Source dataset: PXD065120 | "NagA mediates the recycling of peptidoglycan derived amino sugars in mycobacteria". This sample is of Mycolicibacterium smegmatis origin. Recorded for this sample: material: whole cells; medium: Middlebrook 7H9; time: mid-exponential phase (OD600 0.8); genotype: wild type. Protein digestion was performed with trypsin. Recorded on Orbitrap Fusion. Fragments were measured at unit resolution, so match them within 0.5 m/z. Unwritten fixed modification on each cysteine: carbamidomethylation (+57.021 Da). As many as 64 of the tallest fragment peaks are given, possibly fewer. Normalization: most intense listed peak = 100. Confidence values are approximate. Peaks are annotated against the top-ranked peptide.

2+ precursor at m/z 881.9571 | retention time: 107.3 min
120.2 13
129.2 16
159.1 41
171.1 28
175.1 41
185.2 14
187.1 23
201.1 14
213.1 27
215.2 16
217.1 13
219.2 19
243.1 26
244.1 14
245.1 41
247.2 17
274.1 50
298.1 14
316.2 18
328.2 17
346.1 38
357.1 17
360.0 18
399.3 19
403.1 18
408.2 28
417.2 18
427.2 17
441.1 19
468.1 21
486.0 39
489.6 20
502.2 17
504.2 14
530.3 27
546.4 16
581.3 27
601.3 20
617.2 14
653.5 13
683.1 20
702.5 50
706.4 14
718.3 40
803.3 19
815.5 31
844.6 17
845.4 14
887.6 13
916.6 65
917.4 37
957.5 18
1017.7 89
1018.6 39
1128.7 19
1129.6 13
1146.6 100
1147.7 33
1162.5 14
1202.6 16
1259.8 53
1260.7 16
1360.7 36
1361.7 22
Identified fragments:
175.1  y1
417.2  y3
530.3  y4
601.3  y5
702.5  y6
815.5  y7
916.6  y8
1017.7  y9
1146.6  y10
1259.8  y11
1360.7  y12
159.1  b2
274.1  b3
403.1  b4
504.2  b5
617.2  b6
1162.5  b11
399.3  y3-H2O
1128.7  y10-H2O
1018.6  y9 iso1
1147.7  y10 iso1
1260.7  y11 iso1
1361.7  y12 iso1
Likeliest peptide: SADETLETTITALLER, very strong, 99%
Calculated mass: 1761.8996 Da | Error: +0.0 ppm | Bond coverage: 13 of 15 | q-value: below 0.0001 | Observed mass: 1761.900 Da | Order not shown by the fragments: S1-A2, L14-E15